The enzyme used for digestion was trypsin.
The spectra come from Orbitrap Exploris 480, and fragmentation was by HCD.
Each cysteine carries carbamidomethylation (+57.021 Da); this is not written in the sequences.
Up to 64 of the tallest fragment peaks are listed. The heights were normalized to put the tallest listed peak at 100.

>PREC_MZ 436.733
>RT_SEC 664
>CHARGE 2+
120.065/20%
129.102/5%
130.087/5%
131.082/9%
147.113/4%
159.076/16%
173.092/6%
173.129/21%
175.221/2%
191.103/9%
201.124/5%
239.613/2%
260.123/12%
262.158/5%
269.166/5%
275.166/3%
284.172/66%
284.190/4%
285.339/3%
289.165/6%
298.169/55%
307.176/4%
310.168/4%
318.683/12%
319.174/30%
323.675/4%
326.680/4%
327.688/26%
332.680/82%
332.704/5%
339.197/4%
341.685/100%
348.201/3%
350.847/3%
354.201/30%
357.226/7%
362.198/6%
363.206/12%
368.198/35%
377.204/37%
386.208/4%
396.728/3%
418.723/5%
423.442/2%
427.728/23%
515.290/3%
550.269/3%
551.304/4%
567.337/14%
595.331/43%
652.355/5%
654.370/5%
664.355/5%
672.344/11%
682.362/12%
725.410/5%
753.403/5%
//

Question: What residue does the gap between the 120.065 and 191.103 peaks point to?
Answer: A residue mass of 71.037, that of alanine (A), matches the observed gap of 71.038.

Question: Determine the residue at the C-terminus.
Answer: That is threonine (T).

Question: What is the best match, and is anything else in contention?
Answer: SIRTHSAT
Certainty: good

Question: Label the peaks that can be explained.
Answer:
120.07,y(1)+
131.08,SA-CO internal
159.08,SA internal
173.09,y(2)-H2O+
173.13,a(2)+
191.10,y(2)+
201.12,b(2)+
260.12,y(3)-H2O+
289.17,b(5)-H2O++
298.17,b(5)++
332.68,b(6)-H2O++
341.69,b(6)++
357.23,b(3)+
368.20,b(7)-H2O++
377.20,b(7)++
427.73,precursor-H2O++
567.34,a(5)+
595.33,b(5)+
654.37,a(6)+
664.36,b(6)-H2O+
672.34,y(6)+
682.36,b(6)+
725.41,a(7)+
753.40,b(7)+

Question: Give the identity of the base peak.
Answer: Identity of m/z 341.685: b(6)++ - the first 6 residues (SIRTHS), charge 2+.

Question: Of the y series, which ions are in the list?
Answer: y1, y2 and y6.

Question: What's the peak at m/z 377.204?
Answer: The identity of the m/z 377.204 peak is b(7)++: the first 7 residues (SIRTHSA), charge 2+.

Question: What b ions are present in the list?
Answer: b2, b3, b5, b6 and b7.